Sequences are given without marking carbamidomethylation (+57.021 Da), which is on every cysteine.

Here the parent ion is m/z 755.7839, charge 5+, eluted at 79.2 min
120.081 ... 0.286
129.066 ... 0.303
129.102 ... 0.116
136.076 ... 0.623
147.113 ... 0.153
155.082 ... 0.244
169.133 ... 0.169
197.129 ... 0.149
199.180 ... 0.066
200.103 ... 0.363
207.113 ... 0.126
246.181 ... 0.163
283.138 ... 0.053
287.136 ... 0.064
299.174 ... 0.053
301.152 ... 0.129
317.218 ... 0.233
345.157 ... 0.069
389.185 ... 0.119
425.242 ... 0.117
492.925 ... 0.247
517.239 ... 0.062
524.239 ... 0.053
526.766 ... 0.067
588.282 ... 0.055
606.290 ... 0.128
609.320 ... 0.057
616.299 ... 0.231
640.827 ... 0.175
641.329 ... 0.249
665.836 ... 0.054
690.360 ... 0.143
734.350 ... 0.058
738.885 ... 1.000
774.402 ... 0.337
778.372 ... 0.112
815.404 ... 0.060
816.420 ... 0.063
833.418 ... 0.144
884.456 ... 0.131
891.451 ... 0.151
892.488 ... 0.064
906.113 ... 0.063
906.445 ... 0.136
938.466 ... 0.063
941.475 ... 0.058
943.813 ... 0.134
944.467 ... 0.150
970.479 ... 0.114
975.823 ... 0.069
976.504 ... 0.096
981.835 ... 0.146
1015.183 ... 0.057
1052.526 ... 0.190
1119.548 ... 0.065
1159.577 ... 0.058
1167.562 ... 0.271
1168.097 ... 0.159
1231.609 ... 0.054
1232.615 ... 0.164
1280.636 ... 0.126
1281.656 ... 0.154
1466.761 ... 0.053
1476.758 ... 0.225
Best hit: GAASFTAQVIIMNHPGQIGNGYAPVLDCHTSHIAVK, 0.99
Modified residues: only the fixed ones
Formula: C166H260N48O49S2
Calculated mass: 3773.8770 Da
Precursor mass error: +1.6 ppm
Intensity explained: 76%
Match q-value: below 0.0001
Precursor neutral mass: 3773.883 Da
Order not fixed by the main ion series: G1-A2, F5-A7, M12-G19, G21-Y22, H29-I33
Fragment ions: y1 147.113; y2 246.181; y3 317.218; y8 892.488; y9 1052.526; y9^2+ 526.766; y10 1167.562; y11 1280.636; y11^2+ 640.827; y12^2+ 690.360; y13 1476.758; y13^2+ 738.885; y13^3+ 492.925; y14^2+ 774.402; y16^2+ 884.456; y17^2+ 941.475; y25^3+ 906.113; y26^3+ 943.813; b2 129.066; b3 200.103; b4 287.136; b7 606.290; b8 734.350; b9 833.418; y1-18 129.102; b6-18 517.239; b7-18 588.282; b9-18 815.404; b19-18^2+ 938.466; internal-PG 155.082; internal-PV-28 169.133; internal-PV 197.129; internal-PGQ 283.138; internal-AQV 299.174; internal-TAQ 301.152; internal-GYAP 389.185; internal-PVLD 425.242; imm F 120.081; imm Y 136.076; y11^2+ M+1 641.329; y25^3+ M+1 906.445

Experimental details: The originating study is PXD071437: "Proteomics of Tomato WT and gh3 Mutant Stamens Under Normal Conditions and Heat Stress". The sample was obtained from Solanum lycopersicum. Experimental condition: strain: Micro-Tom; material: stamens from 10 mm floral buds. Proteins were proteolysed with trypsin. Instrument of acquisition: Q Exactive.